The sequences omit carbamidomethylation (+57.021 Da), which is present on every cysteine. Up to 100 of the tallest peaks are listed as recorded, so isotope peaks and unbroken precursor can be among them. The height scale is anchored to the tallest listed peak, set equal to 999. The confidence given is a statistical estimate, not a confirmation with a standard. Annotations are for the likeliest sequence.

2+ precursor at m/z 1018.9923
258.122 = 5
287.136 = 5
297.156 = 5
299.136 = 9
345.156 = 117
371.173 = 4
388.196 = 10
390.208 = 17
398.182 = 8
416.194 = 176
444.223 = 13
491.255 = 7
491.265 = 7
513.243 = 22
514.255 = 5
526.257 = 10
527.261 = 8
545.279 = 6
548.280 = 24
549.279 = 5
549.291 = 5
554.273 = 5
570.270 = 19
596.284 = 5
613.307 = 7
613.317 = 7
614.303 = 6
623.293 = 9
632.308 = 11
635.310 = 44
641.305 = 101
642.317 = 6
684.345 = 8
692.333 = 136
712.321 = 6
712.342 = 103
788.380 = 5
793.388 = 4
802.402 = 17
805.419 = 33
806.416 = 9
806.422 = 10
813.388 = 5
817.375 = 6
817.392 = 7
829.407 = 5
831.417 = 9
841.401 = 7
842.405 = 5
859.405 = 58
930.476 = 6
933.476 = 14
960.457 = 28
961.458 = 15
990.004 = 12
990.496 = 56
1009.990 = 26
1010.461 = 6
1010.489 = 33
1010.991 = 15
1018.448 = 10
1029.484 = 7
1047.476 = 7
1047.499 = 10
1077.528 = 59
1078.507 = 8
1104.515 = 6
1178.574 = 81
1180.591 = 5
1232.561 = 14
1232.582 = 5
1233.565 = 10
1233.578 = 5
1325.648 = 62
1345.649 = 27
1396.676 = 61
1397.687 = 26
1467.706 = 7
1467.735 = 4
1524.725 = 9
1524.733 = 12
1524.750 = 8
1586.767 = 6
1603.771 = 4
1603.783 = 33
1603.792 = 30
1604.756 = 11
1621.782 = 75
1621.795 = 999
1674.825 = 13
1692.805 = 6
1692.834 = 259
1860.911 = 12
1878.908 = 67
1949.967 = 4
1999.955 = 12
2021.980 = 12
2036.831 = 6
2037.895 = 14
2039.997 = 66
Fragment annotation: 390.21 is y4, 491.26 is y5 +T, 548.28 is y6 +G, 635.31 is y7 +S, 692.33 is y8 +G, 805.42 is y9 +I, 933.48 is y10 +Q, 990.50 is y11 +G, 1077.53 is y12 +S, 1178.57 is y13 +T, 1325.65 is y14 +F, 1396.68 is y15 +A, 1467.71 is y16 +A, 1524.73 is y17 +G, 1621.80 is y18 +P, 1692.83 is y19 +A, 1878.91 is y20 +W, 1949.97 is y21 +A, 345.16 is b3 +SAW, 416.19 is b4 +A, 513.24 is b5 +P, 570.27 is b6 +G, 641.31 is b7 +A, 712.34 is b8 +A, 859.41 is b9 +F, 960.46 is b10 +T, 1047.50 is b11 +S, 1104.52 is b12 +G, 1232.56 is b13 +Q, 1345.65 is b14 +I, 788.38 is y9-17, 1603.78 is y18-18, 1604.76 is y18-17, 802.40 is y18-18(2+), 1674.83 is y19-18, 1860.91 is y20-18, 398.18 is b4-18, 623.29 is b7-18, 841.40 is b9-18, 1029.48 is b11-18, 388.20 is a4, 613.31 is a7, 684.35 is a8, 831.42 is a9, 1009.99 is precursor-18(2+), 258.12 is internal-AW, 297.16 is internal-APGA, 444.22 is internal-PGAAF, 549.28 is y6 13C, 806.42 is y9 13C, 806.42 is y9 13C, 842.41 is b9-18 13C, 961.46 is b10 13C, 1010.49 is precursor-18(2+) 13C, 1010.99 is precursor-18(2+) 13C2, 1233.57 is b13 13C, 1397.69 is y15 13C
Best match: SAWAPGAAFTSGQIGSGTGTGR (prob. 99%)
Modified residues: none | Calculated mass: 2035.9712 Da | Precursor error: -0.5 ppm | Matched intensity: 87% | Backbone bonds with an ion: 18 of 21 | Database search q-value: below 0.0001 | Protein match: T9SS C-terminal target domain-containing protein (D1632_17425, A0A3M7L956) | Residues the ladder does not order: G19-R22

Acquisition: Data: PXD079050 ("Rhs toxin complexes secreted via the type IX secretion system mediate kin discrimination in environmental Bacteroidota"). The sample under study is from Chryseobacterium nematophagum. The sample: material: culture supernatant (secreted proteins); genotype: wild type; time: overnight culture; extract: TCA precipitation. Proteins were subjected to digestion with trypsin. Measurements were performed with timsTOF HT as the instrument.